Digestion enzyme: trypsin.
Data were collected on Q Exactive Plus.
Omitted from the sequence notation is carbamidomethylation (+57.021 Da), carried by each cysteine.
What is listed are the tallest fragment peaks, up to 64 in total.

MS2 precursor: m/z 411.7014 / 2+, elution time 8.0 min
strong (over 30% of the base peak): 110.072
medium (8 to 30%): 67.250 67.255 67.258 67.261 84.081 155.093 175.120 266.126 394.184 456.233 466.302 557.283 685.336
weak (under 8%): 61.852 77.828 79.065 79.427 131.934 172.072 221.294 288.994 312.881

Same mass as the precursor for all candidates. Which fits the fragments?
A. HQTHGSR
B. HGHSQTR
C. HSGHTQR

Answer: A
b and y ions matched in the spectrum: 5 for A, 2 for B and 2 for C.

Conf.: near certain, 98%
Fragment matches: imm. H = 110.072, y1 = 175.120, b2 = 266.126, y4 = 456.233, y5 = 557.283, y6 = 685.336